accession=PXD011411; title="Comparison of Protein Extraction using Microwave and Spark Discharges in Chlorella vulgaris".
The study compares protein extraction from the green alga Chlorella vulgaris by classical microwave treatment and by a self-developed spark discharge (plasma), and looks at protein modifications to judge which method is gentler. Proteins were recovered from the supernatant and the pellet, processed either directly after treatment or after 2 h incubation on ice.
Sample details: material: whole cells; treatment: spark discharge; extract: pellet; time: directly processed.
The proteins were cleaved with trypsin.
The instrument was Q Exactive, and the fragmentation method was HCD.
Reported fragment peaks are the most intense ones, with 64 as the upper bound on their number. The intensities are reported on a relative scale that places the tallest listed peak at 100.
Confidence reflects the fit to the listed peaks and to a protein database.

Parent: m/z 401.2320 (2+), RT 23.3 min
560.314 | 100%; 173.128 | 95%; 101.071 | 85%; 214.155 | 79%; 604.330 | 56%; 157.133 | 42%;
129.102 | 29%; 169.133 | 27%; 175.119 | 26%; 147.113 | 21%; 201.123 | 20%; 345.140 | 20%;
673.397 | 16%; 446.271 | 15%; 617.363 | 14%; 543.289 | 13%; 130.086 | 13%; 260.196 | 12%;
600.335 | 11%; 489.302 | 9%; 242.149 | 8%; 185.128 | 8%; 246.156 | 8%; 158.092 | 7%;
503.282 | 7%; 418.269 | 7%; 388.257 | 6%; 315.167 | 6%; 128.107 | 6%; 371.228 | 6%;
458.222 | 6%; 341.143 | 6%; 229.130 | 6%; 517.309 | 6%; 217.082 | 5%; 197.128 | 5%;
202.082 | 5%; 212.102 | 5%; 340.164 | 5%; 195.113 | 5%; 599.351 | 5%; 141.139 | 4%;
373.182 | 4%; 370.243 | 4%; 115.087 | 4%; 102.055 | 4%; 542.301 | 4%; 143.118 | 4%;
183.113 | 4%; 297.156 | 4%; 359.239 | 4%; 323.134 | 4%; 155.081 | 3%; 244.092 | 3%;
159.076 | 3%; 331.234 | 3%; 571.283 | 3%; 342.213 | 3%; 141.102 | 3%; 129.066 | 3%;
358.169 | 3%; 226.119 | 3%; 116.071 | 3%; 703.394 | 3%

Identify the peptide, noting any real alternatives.
[Carbamidomethyl]-AINSLAR
Probability correct: 0.85

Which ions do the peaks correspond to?
101.07 is a1 | 129.07 is b1 | 157.13 is internal LA-CO | 158.09 is y1-NH3 | 173.13 is internal SL-CO | 175.12 is y1 | 183.11 is internal SL-H2O | 185.13 is internal LA | 201.12 is internal SL | 202.08 is internal NS | 214.16 is a2 | 229.13 is y2-NH3 | 242.15 is b2 | 246.16 is y2 | 297.16 is internal INS-H2O | 315.17 is internal INS | 342.21 is y3-NH3 | 359.24 is y3 | 446.27 is y4 | 542.30 is y5-H2O | 543.29 is y5-NH3 | 560.31 is y5 | 673.40 is y6

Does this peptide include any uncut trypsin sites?
No missed sites.

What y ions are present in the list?
y1, y2, y3, y4, y5 and y6.

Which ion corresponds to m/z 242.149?
m/z 242.149: b2, the first 2 residues (AI), charge 1+.

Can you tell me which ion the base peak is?
The annotation at m/z 560.314 is y5, which stands for the last 5 residues (NSLAR), charge 1+.